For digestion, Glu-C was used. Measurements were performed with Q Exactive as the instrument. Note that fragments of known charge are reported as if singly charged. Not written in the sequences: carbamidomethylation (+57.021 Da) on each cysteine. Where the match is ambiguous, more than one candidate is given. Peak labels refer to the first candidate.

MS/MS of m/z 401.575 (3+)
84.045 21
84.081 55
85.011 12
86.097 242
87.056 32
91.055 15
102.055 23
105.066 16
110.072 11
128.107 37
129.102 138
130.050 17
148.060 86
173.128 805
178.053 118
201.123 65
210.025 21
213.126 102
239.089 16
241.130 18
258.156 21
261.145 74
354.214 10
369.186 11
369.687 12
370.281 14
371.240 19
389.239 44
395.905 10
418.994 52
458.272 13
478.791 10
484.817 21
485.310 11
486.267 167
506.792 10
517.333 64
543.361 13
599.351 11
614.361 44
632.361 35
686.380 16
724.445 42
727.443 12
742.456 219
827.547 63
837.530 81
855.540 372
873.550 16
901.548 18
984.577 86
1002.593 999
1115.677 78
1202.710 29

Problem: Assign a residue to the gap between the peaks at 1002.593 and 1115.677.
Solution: Difference 113.084, in line with leucine or isoleucine (L/I) (residue mass 113.084).

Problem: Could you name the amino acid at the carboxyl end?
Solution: E, that is, glutamate.

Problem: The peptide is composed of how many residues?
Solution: Length: 10 residues.

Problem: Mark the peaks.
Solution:
mz,ion
148.06,y1 +E
261.15,y2 +I
389.24,y3 +K
517.33,y4 +K
632.36,y5 +N[Deamidated]
901.55,y7 +RI
1002.59,y8 +T
1115.68,y9 +I
201.12,b2 +SI
458.27,b4 +TR
686.38,b6 +IN[Deamidated]
130.05,y1-H2O
984.58,y8-H2O
173.13,a2
1202.71,parent
258.16,internal TR
370.28,internal KKI
371.24,internal ITR
485.31,internal IN[Deamidated]KK
486.27,internal TRIN[Deamidated]
84.05,imm. E-H2O
84.08,imm. K-NH3
86.10,imm. L/I
102.06,imm. E

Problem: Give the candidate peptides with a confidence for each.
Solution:
* SITRIN[Deamidated]KKIE (confidence 99%)

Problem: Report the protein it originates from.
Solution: Beta-casein (CSN2, P02666, Bos taurus), residues 37 to 46.

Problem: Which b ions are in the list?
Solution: b2, b4 and b6.